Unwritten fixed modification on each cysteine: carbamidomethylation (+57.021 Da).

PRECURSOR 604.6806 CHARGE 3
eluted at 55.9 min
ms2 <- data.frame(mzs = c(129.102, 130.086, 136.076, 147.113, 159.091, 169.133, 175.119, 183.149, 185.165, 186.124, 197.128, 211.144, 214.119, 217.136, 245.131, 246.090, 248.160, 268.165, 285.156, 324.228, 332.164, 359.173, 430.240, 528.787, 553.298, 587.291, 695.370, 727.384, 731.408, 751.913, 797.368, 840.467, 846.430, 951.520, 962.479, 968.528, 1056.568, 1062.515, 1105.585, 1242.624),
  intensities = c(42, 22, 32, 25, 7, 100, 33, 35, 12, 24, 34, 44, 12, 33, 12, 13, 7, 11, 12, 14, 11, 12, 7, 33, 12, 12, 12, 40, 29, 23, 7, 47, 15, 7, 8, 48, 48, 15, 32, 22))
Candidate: LPVIGNLHQLSLNTHR
Chance of being right: 0.99
PTMs: none
Elemental formula: C80H134N26O22
Mass error: +1.9 ppm
Cleavages seen: 8 of 15
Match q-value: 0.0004
Order not shown by the fragments: L1-P2, G5-L7, S11-H15
Labelled peaks: 175.119 = y1, 727.384 = y6, 840.467 = y7, 968.528 = y8, 1105.585 = y9, 553.298 = y9^2, 695.370 = y12^2, 751.913 = y13^2, 211.144 = b2, 183.149 = a2, 285.156 = IGN internal
Likely co-fragmented peptide: IMNVLGEPIDERGEIK [z=3] - 147.113 = y1, 245.131 = b2, 359.173 = b3, 731.408 = y6, 846.430 = y7, 1056.568 = y9

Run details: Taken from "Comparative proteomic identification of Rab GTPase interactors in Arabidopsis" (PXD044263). The specimen is from Arabidopsis thaliana. Recorded for this sample: strain: Col-0; material: roots; treatment: naphthyl acetic acid; dose: 5 µM; time: 3 days after treatment (17 days growth); medium: 0.3x Murashige and Skoog, 1% sucrose, liquid; extract: anti-GFP co-immunoprecipitation of crosslinked microsomes. Enzyme: trypsin. Mass spectrometer: Q Exactive.